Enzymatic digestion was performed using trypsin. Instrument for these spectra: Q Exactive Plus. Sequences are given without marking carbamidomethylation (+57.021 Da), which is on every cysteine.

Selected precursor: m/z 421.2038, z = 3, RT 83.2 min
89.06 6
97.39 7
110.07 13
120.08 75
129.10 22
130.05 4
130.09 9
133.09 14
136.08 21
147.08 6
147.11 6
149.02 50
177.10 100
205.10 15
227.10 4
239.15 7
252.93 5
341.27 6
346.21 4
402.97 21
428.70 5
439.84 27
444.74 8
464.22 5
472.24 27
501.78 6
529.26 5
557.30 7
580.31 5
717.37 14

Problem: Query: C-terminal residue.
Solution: That is lysine (K).

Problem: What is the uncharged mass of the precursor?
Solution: Neutral mass: 1260.590 Da; formula: (m/z − 1.00728) × 3.

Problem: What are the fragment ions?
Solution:
147.11 y1 +K
346.21 y3 +AQ
580.31 y5 +AY
717.37 y6 +H
472.24 y8 2+ +PE
529.26 y9 2+ +N
205.10 b2 +GF
129.10 y1-H2O
130.09 y1-NH3
177.10 a2
227.10 internal PE
110.07 H immonium
120.08 F immonium
136.08 Y immonium

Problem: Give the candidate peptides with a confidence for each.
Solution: GFNPEHAYAQK
Confidence: 99%
Not ruled out: nothing close

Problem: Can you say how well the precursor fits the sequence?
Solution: The calculated m/z is 421.2035, so the error is +0.7 ppm.